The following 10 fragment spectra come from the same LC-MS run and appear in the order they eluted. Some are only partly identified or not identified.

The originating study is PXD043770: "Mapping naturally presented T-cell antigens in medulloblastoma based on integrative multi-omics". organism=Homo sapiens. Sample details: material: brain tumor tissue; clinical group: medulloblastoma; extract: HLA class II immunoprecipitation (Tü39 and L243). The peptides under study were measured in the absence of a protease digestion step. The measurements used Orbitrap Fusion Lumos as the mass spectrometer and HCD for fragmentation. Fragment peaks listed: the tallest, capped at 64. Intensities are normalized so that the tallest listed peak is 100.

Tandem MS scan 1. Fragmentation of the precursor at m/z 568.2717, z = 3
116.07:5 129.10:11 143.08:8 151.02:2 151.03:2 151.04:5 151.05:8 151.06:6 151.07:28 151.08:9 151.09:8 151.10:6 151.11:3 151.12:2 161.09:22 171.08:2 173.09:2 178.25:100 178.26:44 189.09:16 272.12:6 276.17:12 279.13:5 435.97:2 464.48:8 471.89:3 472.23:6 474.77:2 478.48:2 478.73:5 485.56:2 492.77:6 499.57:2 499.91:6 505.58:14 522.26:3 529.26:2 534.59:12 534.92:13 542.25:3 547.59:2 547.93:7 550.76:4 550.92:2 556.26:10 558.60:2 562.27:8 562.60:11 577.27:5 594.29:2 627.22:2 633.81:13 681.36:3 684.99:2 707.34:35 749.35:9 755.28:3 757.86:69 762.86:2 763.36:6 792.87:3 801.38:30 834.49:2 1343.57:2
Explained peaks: nothing assigned
Candidate sequences: unknown
Precursor neutral mass: 1701.793 Da

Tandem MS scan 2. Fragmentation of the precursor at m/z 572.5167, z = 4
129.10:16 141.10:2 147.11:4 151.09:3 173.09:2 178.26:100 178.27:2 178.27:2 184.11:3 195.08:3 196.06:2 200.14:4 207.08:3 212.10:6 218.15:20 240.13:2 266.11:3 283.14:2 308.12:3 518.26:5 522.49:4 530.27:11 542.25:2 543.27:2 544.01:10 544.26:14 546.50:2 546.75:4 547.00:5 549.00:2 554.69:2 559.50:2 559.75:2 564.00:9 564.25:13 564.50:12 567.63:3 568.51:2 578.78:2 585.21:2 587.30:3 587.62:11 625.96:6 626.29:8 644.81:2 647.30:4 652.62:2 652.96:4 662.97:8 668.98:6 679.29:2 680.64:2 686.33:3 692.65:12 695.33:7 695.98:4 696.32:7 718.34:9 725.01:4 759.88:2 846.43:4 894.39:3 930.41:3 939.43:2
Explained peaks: nothing assigned
Candidate sequences: unknown
Precursor neutral mass: 2286.038 Da

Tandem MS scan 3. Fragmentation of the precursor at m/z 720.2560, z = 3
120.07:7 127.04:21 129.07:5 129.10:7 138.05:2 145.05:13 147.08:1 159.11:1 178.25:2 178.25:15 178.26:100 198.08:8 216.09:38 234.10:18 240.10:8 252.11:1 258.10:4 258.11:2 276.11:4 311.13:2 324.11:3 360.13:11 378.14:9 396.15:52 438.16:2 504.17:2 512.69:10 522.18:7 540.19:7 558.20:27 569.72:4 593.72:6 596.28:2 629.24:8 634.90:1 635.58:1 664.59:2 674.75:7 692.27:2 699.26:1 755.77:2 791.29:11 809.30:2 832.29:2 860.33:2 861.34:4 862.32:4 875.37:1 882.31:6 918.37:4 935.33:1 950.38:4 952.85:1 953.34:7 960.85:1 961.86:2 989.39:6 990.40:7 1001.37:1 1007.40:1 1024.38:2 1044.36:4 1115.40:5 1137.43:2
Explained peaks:
y(9)+	953.34
y(10)+	1024.38
b(8)+	791.29
y(9)-H2O+	935.33
Candidate sequences:
#1 NSSDESNGNDDANSESDNNSS, probability 0.60
Precursor neutral mass: 2157.746 Da

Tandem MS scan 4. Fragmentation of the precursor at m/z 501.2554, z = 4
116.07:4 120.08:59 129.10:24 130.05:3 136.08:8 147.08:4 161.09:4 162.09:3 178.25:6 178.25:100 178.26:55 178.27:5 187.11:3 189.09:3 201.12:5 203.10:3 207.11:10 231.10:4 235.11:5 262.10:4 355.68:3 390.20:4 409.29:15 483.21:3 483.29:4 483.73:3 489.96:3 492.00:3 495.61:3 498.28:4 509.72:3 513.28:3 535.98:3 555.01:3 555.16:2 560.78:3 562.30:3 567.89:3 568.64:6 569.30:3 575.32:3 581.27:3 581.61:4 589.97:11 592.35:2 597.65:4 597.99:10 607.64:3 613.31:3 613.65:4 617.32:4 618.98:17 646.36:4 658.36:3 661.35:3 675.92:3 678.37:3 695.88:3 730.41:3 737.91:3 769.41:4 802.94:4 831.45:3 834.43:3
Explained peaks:
y(1)+	147.08
y(2)+	262.10
y(3)+	390.20
y(5)+	617.32
y(6)+	730.41
y(7)+	831.45
y(11)++	695.88
y(12)++	769.41
y(12)+++	513.28
y(14)+++	589.97
y(15)+++	618.98
b(2)+	235.11
y(1)-NH3+	130.05
a(2)+	207.11
immonium F	120.08
Candidate sequences:
#1 FSTEFQRM[Oxidation]KTLQVKDQ, probability 0.98
Molecular formula: C87H140N24O28S
Intensity explained: 28%
Bonds covered: 10 of 15
Organism: Homo sapiens
Precursor neutral mass: 2000.992 Da
Order not shown by the fragments: T3-E4, Q6-K9, Q12-V13

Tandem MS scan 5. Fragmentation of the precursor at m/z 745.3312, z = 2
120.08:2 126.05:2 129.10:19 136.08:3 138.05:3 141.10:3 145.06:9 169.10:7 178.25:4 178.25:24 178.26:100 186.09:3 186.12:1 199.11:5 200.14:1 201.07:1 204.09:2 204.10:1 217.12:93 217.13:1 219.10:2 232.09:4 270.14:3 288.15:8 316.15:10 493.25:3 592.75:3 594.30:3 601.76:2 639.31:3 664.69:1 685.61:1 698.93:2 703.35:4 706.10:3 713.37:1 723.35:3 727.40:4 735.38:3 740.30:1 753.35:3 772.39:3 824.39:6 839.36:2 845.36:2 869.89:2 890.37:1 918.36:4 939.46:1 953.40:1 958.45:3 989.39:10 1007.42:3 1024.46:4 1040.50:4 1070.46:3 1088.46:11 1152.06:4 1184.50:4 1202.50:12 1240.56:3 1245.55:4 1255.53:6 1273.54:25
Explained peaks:
y(2)+	217.12
y(3)+	288.15
b(2)+	186.12
b(12)+	1202.50
b(12)++	601.76
b(13)+	1273.54
y(2)-H2O+	199.11
y(3)-H2O+	270.14
b(2)-NH3+	169.10
b(11)-NH3+	1070.46
b(12)-H2O+	1184.50
b(12)-H2O++	592.75
b(13)-H2O+	1255.53
a(13)+	1245.55
Candidate sequences:
#1 KGDPGPPGDHEDATP, probability 0.90
Molecular formula: C62H92N18O25
Intensity explained: 37%
Bonds covered: 3 of 14
Organism: Homo sapiens
Precursor neutral mass: 1488.648 Da
Order not shown by the fragments: K1-G2, D3-D12, T14-P15

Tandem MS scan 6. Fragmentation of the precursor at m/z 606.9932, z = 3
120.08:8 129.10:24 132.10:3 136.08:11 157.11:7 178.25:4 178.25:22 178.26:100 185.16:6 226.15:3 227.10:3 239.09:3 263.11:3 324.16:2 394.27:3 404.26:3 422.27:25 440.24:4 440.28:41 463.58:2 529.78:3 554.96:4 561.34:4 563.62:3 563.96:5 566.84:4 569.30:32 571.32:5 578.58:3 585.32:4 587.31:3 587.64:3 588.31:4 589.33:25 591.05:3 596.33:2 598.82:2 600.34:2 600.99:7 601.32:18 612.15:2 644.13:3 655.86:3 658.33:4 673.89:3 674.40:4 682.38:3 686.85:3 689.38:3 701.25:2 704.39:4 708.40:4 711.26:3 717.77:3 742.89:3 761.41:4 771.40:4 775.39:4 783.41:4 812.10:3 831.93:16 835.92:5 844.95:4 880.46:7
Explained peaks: nothing assigned
Candidate sequences: unassigned
Precursor neutral mass: 1817.958 Da

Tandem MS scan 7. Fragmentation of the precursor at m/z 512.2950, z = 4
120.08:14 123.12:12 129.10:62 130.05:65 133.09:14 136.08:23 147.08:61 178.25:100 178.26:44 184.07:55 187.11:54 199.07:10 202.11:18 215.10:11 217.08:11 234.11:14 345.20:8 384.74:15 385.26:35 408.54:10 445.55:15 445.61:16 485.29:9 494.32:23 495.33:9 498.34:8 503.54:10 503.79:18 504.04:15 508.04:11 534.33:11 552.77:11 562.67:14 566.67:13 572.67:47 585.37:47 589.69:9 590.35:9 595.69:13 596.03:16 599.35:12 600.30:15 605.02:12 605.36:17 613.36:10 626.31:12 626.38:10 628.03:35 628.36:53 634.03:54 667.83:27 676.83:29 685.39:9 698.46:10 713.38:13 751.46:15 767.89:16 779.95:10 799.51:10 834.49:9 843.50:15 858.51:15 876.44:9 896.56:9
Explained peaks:
y(1)+	147.08
y(2)+	234.11
y(8)+	858.51
b(2)+	215.10
b(5)+	600.30
b(6)+	713.38
b(7)+	876.44
b(15)+++	572.67
b(16)+++	605.02
b(17)+++	634.03
y(1)-NH3+	130.05
y(2)-NH3+	217.08
a(2)+	187.11
a(6)+	685.39
precursor-NH3++++	508.04
int. AKKG	385.26
immonium Y	136.08
b(16)+++ isotope	605.36
Candidate sequences:
#1 DVKEQIYKLAKKGLTPSQ, probability 0.90
Molecular formula: C92H156N24O28
Intensity explained: 34%
Bonds covered: 8 of 17
Organism: Homo sapiens
Precursor neutral mass: 2045.151 Da
Order not shown by the fragments: D1-V2, K3-Q5, K8-A10, K11-T15

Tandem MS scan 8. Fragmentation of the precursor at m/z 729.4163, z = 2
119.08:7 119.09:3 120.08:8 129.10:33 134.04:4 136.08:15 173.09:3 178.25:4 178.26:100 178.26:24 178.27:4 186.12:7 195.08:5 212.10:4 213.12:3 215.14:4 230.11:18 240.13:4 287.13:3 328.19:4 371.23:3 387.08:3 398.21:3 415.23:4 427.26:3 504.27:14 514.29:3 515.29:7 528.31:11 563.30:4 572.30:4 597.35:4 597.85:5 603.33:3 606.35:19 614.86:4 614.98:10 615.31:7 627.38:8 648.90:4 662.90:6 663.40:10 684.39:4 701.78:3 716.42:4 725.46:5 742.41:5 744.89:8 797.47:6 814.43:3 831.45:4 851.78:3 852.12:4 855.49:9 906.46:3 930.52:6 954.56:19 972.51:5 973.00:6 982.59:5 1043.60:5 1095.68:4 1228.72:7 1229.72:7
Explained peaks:
y(1)+	134.04
y(4)+	504.27
y(5)+	603.33
y(6)+	716.42
y(7)+	831.45
y(8)+	930.52
y(9)+	1043.60
y(11)+	1228.72
y(11)++	614.86
b(2)+	230.11
b(3)+	287.13
b(4)+	415.23
b(5)+	528.31
b(6)+	627.38
b(7)+	742.41
b(8)+	855.49
b(9)+	954.56
b(11)++	606.35
b(12)++	662.90
b(2)-H2O+	212.10
b(4)-NH3+	398.21
b(11)-H2O++	597.35
int. IVD	328.19
int. KEL	371.23
int. VDLV	427.26
b(11)-H2O++ isotope	597.85
y(11)+ isotope	1229.72
Candidate sequences:
#1 TQGKIVDLVKELD, probability 0.99
Molecular formula: C64H112N16O22
Intensity explained: 36%
Bonds covered: 10 of 12
Organism: Homo sapiens
Precursor neutral mass: 1456.818 Da
Order not shown by the fragments: T1-Q2, K10-E11

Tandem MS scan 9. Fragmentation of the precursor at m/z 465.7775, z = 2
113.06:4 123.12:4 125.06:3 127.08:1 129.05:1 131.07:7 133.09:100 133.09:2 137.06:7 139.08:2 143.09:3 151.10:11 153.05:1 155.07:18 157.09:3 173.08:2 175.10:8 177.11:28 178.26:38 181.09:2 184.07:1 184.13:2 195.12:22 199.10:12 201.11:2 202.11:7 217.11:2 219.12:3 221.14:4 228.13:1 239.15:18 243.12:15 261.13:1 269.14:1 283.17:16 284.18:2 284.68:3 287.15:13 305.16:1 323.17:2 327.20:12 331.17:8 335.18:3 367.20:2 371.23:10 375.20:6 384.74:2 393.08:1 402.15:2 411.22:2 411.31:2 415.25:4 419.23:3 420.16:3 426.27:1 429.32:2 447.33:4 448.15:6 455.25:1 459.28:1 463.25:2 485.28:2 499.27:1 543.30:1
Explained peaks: nothing assigned
Candidate sequences: not identified
Precursor neutral mass: 929.540 Da

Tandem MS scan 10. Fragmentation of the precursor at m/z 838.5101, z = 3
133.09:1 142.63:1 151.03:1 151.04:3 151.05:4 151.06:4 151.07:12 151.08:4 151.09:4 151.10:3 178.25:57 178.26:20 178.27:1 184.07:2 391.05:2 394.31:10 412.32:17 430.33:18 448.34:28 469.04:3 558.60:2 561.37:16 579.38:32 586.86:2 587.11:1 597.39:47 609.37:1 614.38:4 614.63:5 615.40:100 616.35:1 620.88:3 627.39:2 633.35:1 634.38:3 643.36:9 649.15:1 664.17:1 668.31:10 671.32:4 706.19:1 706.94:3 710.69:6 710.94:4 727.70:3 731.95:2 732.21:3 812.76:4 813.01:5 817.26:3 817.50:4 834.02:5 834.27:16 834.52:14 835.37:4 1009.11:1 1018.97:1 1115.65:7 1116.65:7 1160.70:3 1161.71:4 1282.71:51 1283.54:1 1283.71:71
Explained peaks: nothing assigned
Candidate sequences: no peptide assigned
Precursor neutral mass: 2512.508 Da